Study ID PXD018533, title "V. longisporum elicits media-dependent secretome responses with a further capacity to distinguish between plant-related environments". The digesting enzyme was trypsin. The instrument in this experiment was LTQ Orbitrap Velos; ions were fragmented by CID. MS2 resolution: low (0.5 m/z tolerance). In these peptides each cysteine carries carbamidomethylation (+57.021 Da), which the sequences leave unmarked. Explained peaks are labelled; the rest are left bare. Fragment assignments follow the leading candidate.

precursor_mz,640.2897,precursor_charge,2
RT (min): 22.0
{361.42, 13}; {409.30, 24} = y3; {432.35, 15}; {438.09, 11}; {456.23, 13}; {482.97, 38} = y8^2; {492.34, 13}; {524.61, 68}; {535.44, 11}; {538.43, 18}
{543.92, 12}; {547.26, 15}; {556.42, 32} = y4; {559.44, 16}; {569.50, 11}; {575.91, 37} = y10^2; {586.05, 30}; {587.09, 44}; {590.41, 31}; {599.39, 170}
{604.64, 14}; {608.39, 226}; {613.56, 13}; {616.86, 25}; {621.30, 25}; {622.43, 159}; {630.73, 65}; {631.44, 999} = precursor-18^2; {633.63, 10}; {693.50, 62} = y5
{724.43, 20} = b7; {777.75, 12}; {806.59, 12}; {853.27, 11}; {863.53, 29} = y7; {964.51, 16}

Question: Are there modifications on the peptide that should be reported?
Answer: Yes, this peptide has oxidation on M8.

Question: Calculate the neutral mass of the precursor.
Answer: Neutral mass = 2 × (m/z − 1.00728) = 1278.565 Da.

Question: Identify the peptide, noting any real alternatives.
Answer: EGETGLHM(+15.99)FSR [99%]

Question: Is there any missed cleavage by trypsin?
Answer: Zero missed sites.

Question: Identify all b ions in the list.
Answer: b7.

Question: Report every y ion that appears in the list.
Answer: y3, y4, y5, y7, y8 and y10.

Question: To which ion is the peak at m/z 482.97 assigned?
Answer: Ion y8^2 is the peak at m/z 482.97: the last 8 residues (TGLHMFSR), charge 2+.